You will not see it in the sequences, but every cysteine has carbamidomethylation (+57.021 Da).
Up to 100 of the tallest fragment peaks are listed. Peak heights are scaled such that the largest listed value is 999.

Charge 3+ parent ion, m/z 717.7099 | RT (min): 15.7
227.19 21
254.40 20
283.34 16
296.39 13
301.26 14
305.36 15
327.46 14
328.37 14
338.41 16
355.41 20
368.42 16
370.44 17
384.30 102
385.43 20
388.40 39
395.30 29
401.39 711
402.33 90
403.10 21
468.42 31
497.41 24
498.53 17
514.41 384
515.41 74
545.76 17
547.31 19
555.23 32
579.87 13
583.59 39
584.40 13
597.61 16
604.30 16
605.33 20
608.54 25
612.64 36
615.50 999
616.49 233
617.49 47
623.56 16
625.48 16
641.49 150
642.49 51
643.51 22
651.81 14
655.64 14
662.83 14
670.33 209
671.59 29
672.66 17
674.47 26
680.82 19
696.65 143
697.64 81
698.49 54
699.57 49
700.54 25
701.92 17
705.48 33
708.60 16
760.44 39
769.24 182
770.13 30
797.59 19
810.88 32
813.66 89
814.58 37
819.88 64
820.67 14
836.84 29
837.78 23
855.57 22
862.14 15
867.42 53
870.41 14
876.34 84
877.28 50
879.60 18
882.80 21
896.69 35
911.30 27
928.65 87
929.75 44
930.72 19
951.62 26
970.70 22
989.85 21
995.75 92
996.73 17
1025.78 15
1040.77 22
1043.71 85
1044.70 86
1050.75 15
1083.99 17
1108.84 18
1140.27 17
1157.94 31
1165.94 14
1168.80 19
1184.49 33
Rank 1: SGENPRPGTVIDDVVTLPER
Conf.: 0.99
Lower-ranked matches: none
Modifications: none; Calculated monoisotopic mass: 2150.0968 Da; Matched intensity: 65%; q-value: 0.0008; Source protein: Piwi-like protein Siwi (Siwi, A8D8P8); Protein positions: 793-812; Protein's organism: Bombyx mori; Measured neutral mass: 2150.108 Da
Ions assigned:
- y5, 615.50
- y3, 401.39
- y4, 514.41
- y5 iso1, 616.49
- b15^2, 769.24
- b6, 641.49
- y6-18, 696.65
- y3-17, 384.30
- y3 iso1, 402.33
- y7, 813.66
- y8, 928.65
- y9, 1043.71
- b17^2, 876.34
- y6-18 iso1, 697.64
- y4 iso1, 515.41
- b6 iso1, 642.49
- y8 iso1, 929.75
- b4, 388.40
- y7 iso1, 814.58
- b12^2, 612.64
- b9, 896.69
- b5-17, 468.42
- y4-17, 497.41
- y16^2, 882.80
- y3-17 iso1, 385.43

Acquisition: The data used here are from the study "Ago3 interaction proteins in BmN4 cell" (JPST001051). Sample organism: Bombyx mori. Recorded for this sample: strain: BmN4; material: cell lysate; extract: anti-Ago3 immunoprecipitate. Proteolysis: trypsin. The instrument was LTQ Orbitrap Velos, and the fragmentation method was CID. Fragments were measured at unit resolution, so match them within 0.5 m/z.